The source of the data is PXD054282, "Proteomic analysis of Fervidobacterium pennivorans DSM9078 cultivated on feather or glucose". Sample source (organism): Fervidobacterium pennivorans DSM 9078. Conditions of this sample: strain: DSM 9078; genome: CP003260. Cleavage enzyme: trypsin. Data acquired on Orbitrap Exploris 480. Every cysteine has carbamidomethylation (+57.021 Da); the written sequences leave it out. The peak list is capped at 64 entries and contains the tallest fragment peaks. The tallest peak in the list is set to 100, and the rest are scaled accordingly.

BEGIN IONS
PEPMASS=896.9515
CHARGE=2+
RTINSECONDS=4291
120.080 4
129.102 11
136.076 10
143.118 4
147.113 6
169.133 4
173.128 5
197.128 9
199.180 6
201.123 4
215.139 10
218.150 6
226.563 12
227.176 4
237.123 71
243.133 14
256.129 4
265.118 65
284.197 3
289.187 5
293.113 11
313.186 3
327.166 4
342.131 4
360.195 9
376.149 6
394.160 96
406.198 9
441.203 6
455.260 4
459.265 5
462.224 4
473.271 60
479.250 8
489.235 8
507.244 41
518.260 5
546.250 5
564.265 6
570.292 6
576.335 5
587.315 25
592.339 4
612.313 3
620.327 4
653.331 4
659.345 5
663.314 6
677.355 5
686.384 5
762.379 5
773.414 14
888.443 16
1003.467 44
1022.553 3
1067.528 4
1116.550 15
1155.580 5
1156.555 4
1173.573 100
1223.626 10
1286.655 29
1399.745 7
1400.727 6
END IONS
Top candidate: TYELIGIDDSVNPSAAK
Chance of being right: 0.99
PTMs: none
Calculated mass: 1791.8891 Da
Error: -0.3 ppm
Share of listed intensity explained: 84%
Cleavages seen: 14 of 16
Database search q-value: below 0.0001
Protein match: Uncharacterized protein (Ferpe_1999, H9UEV4)
Protein's organism: Fervidobacterium pennivorans
Precursor neutral mass: 1791.888 Da
Cleavage: one end was not made by the enzyme
Peak labels:
| m/z | ion |
|---|---|
| 1173.573 | y12 |
| 394.160 | b3 |
| 237.123 | a2 |
| 265.118 | b2 |
| 473.271 | y5 |
| 1003.467 | y10 |
| 507.244 | b4 |
| 1286.655 | y13 |
| 587.315 | y6 |
| 888.443 | y9 |
| 1116.550 | y11 |
| 773.414 | y8 |
| 243.133 | EL internal |
| 129.102 | y1-H2O |
| 293.113 | YE internal |
| 215.139 | EL-CO internal |
| 136.076 | imm(Y) |
| 406.198 | YEL internal |
| 489.235 | b4-H2O |
| 479.250 | a4 |
| 1399.745 | y14 |
| 147.113 | y1 |
| 199.180 | LI-CO internal |
| 376.149 | b3-H2O |
| 570.292 | y6-NH3 |
| 218.150 | y2 |
| 659.345 | b6-H2O |
| 686.384 | y7 |
| 289.187 | y3 |
| 677.355 | b6 |
| 1156.555 | y12-NH3 |
| 256.129 | PSA internal |
| 327.166 | PSAA internal |
| 620.327 | b5 |
| 201.123 | y2-NH3 |
| 455.260 | y5-H2O |
| 227.176 | LI internal |
| 284.197 | LIG internal |